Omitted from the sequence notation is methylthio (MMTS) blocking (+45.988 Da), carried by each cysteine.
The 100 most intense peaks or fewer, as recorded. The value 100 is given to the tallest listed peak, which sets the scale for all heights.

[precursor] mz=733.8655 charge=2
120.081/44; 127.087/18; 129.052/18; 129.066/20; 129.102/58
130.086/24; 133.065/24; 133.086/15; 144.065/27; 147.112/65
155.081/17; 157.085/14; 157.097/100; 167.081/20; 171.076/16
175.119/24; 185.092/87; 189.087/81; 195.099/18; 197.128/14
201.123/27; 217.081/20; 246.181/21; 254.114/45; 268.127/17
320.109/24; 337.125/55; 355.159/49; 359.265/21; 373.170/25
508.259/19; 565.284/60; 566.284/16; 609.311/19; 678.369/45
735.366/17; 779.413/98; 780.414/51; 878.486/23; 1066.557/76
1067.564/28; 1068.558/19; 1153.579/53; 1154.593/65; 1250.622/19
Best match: DTPSSTVTLGCLVK (confidence 99%)
Modified residues: only the fixed ones; Molecular formula: C61H107N15O22S2; Calculated mass: 1465.7157 Da; Mass error: +0.5 ppm; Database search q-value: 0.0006; Observed mass: 1465.716 Da; Peptide ends: one end was not made by the enzyme; Order not shown by the fragments: D1-T2, S5-T6
Peak labels: 157.097 int PS-CO, 779.413 y7, 185.092 int PS, 189.087 a2, 1066.557 y10, 147.112 y1, 565.284 y5, 129.102 y1-H2O, 1153.579 y11, 780.414 y7 M+1, 678.369 y6, 1067.564 y10 M+1, 201.123 int TV, 373.170 int TPSS, 130.086 y1-NH3, 320.109 int LGC, 878.486 y8, 359.265 y3, 246.181 y2, 167.081 int PS-H2O, 217.081 b2, 1068.558 y10 M+2, 508.259 y4, 1250.622 y12, 566.284 y5 M+1

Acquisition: Derived from Homo sapiens. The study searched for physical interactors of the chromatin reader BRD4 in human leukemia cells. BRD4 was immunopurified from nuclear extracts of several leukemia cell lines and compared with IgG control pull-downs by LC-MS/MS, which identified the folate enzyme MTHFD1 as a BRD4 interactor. Recorded for this sample: material: nuclear extract of leukemia cells; treatment: IgG control pull-down; extract: BRD4 immunopurification, on-bead digest. The digest was prepared with trypsin. Recorded with HCD fragmentation (instrument: Q Exactive).